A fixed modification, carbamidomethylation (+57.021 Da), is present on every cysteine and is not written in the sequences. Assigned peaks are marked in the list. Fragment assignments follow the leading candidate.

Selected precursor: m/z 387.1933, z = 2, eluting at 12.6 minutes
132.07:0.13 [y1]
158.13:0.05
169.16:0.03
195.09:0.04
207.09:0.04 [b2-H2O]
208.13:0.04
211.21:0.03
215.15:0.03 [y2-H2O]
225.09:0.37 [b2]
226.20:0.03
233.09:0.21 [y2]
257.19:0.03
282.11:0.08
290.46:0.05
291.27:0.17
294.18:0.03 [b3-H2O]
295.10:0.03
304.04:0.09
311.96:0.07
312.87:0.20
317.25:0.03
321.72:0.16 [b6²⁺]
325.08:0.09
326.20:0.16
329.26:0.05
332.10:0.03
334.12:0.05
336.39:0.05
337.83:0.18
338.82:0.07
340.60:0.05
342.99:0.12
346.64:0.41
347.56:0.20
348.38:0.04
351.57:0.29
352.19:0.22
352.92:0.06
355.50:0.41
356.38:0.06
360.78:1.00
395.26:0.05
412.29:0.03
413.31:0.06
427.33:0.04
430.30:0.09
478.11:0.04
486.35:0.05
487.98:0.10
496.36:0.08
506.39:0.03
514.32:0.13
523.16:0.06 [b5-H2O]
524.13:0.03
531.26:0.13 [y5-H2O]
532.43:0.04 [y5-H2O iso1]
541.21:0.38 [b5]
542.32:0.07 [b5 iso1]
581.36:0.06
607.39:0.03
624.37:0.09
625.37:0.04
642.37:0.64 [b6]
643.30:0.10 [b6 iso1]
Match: SHSTQTL
Probability correct: 98%
Mods: none
Molecular formula: C31H52N10O13
Error: +0.7 ppm
Bond coverage: 3 of 6
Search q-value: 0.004
Source protein: C4b-binding protein alpha chain (C4BPA, P04003)
Protein positions: 88-94
Organism: Homo sapiens
Residues whose order the peaks leave open: S1-H2, S3-Q5

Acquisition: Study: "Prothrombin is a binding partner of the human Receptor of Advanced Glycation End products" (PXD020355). Sample origin: Homo sapiens. Sample details: material: plasma; extract: pull-down eluate, SDS-PAGE gel band, trypsin and chymotrypsin in-gel digest; fraction: gel spot 36. Protease: trypsin. The instrument in this experiment was LTQ Orbitrap; ions were fragmented by CID. Fragment tolerance: 0.5 m/z.